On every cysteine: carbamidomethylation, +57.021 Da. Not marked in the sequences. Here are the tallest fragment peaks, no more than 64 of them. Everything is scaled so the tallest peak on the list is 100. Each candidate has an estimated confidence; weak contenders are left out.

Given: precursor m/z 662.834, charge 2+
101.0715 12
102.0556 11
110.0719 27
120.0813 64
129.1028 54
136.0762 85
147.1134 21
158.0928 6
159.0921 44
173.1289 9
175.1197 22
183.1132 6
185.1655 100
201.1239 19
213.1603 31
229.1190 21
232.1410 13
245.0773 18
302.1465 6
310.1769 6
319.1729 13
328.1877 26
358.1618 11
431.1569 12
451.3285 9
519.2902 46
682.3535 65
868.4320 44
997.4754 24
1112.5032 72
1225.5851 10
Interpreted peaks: 175.1197 y1 | 232.1410 y2 | 319.1729 y3 | 519.2902 y5 | 682.3535 y6 | 868.4320 y7 | 997.4754 y8 | 1112.5032 y9 | 1225.5851 y10 | 213.1603 b2 | 328.1877 b3 | 158.0928 y1-NH3 | 302.1465 y3-NH3 | 310.1769 b3-H2O | 185.1655 a2 | 173.1289 int. SL-CO | 183.1132 int. SL-H2O | 201.1239 int. SL | 229.1190 int. LD | 245.0773 int. DE | 358.1618 int. LDE | 431.1569 int. DEW | 102.0556 imm. E | 136.0762 imm. Y | 159.0921 imm. W
Candidates, best first:
  VLDEWYSLSGR (confident)
PTMs: none; Monoisotopic mass: 1323.6459 Da; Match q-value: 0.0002; Source protein: Toll-interacting protein (TOLLIP, A0A9L0RQH7); Position in protein: 184-194; Neutral mass: 1323.653 Da; Order taken from the database: S7-L8

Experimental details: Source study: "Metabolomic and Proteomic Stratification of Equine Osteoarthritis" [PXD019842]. Sample source (organism): Equus caballus. Conditions of this sample: material: synovial fluid; extract: ProteoMiner depleted. The peptides come from proteins digested with trypsin. MS instrument: Q Exactive.